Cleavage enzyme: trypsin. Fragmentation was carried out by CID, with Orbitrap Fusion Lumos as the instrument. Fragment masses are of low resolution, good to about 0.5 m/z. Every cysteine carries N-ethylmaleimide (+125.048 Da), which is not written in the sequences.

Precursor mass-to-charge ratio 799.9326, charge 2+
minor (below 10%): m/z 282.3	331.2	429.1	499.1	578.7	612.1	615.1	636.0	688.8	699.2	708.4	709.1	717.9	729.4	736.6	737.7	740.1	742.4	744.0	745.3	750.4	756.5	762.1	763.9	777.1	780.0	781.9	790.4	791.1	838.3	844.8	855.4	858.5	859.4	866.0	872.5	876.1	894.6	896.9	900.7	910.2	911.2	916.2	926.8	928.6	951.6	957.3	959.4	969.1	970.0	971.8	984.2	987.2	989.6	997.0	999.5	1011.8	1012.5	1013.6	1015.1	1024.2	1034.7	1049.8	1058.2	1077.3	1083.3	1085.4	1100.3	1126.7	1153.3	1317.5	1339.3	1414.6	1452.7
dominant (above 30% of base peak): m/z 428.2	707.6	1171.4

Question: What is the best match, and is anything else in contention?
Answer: ALPFWEDQIAPALK
Reliability: confident
Lower-ranked matches: nothing close

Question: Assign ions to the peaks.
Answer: 428.2: y4 or y8(2+), 499.1: y5, 612.1: y6, 615.1: b5, 707.6: y12(2+), 740.1: y7, 744.0: b6, 855.4: y8, 984.2: y9, 987.2: b8, 1100.3: b9, 1171.4: b10, 1414.6: y12, 1452.7: b13

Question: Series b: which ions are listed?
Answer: b5, b6, b8, b9, b10 and b13.